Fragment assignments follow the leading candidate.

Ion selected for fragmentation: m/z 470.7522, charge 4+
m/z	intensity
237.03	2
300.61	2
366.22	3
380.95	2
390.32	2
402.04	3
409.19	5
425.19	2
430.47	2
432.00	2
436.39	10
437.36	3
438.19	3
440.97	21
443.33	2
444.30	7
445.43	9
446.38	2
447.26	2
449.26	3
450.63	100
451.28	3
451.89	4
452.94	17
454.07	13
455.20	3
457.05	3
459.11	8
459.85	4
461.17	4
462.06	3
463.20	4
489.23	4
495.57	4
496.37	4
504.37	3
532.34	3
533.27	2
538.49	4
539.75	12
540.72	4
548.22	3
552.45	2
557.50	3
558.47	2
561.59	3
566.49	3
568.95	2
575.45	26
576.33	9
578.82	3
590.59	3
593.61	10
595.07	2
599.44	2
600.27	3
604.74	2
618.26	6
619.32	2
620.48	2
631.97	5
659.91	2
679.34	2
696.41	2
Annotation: b10^2 = 575.45, b9^2 = 539.75, y5 = 618.26, y4 = 489.23, y5 isotope = 619.32
Candidates:
#1 [Carbamidomethyl]-HEGLERDLAALEDKVK - weak
#2 H[Carbamidomethyl]EGLERDLAALEDKVK - very weak
The peaks do not settle the modification site.
Neutral mass: 1878.980 Da

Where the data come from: The sample was digested using trypsin. The experiment used CID for fragmentation. Fragment masses are of low resolution, good to about 0.5 m/z.